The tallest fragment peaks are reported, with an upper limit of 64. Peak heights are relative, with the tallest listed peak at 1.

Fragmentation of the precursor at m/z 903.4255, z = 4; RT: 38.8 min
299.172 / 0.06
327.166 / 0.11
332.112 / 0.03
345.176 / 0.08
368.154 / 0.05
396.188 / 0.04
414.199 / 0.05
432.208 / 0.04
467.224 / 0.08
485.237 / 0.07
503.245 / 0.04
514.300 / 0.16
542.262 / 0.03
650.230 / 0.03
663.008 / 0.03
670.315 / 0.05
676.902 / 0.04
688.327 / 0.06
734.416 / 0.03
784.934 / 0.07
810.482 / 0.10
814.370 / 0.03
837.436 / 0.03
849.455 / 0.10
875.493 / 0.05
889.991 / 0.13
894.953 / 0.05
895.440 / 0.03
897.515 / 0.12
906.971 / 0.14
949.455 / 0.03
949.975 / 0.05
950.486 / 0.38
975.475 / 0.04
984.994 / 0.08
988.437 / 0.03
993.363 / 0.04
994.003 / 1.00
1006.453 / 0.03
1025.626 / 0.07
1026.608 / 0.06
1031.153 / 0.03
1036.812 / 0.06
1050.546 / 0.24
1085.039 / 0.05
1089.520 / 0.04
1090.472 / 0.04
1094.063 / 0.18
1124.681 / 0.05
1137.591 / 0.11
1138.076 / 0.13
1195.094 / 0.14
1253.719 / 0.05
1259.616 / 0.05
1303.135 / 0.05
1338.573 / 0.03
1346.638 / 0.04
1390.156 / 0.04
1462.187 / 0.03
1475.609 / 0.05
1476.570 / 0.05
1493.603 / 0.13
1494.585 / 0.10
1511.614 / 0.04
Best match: SGTVSAGQGSSSSEDSSISSDETDVEVKSPAKPAQAK [0.99]
Modified residues: none
Chemical formula: C145H240N42O65
Calculated mass: 3609.6766 Da
Error: -1.0 ppm
Protein match: Treacle protein (Tcof1, O08784)
Residues: 186-222
Measured neutral mass: 3609.673 Da
Ion assignments: 514.300 -> y5; 810.482 -> y8; 897.515 -> y9; 1025.626 -> y10; 1124.681 -> y11; 1253.719 -> y12; 676.902 -> y13(2+); 734.416 -> y14(2+); 784.934 -> y15(2+); 849.455 -> y16(2+); 906.971 -> y17(2+); 950.486 -> y18(2+); 994.003 -> y19(2+); 663.008 -> y19(3+); 1050.546 -> y20(2+); 1094.063 -> y21(2+); 1137.591 -> y22(2+); 1195.094 -> y23(2+); 1259.616 -> y24(2+); 1303.135 -> y25(2+); 1346.638 -> y26(2+); 1390.156 -> y27(2+); 1462.187 -> y29(2+); 1036.812 -> y31(3+); 1089.520 -> y33(3+); 345.176 -> b4; 432.208 -> b5; 503.245 -> b6; 688.327 -> b8; 1006.453 -> b12; 1511.614 -> b17; 984.994 -> y19-H2O(2+); 1085.039 -> y21-H2O(2+); 327.166 -> b4-H2O; 414.199 -> b5-H2O; 485.237 -> b6-H2O; 542.262 -> b7-H2O; 670.315 -> b8-H2O; 814.370 -> b10-H2O; 988.437 -> b12-H2O; 1493.603 -> b17-H2O; 1494.585 -> b17-NH3; 332.112 -> int. SED

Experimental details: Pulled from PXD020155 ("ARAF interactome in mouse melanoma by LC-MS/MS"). The sample derives from Mus musculus. Recorded for this sample: strain: NRAS-mutated mouse melanoma cells; material: cultured melanoma cells; medium: HAM F-12 with 10% fetal bovine serum; extract: anti-ARAF immunoprecipitation, on-bead tryptic digest. Protein digestion was performed with trypsin. Run on Q Exactive HF-X, fragmented with HCD.